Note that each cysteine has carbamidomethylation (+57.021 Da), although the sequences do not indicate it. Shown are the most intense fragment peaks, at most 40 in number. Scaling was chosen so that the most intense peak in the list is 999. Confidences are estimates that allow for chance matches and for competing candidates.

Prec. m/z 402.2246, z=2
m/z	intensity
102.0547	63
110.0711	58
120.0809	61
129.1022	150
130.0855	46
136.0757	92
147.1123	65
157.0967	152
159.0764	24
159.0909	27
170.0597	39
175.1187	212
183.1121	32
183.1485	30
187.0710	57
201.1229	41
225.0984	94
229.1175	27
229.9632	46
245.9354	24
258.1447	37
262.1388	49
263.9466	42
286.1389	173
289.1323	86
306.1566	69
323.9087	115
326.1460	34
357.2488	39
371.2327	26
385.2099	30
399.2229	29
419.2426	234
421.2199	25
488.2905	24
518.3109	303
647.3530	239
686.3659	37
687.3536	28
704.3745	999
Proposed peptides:
#1 VGEVLMR: 99%
Theoretical neutral mass: 802.4371 Da | Error: -3.1 ppm | Matched intensity: 75% | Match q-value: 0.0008 | Neutral mass: 802.435 Da | Stretches of unproven order: none
Peak identities: y6 at 704.3745, y4 at 518.3109, y5 at 647.3530, y3 at 419.2426, y1 at 175.1187, b3 at 286.1389, b2 at 157.0967, a2 at 129.1022, y2-NH3 at 289.1323, y2 at 306.1566, immonium E at 102.0547, internal GE at 187.0710, internal EV-CO at 201.1229, y6-H2O at 686.3659, a3 at 258.1447, b4 at 385.2099, internal GEVL at 399.2229, y6-NH3 at 687.3536, internal EV at 229.1175, internal GE-CO at 159.0764

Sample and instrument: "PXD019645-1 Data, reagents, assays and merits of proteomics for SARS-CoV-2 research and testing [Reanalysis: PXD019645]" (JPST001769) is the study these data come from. Proteins were cut into peptides with trypsin. Spectrometer: Orbitrap Fusion Lumos.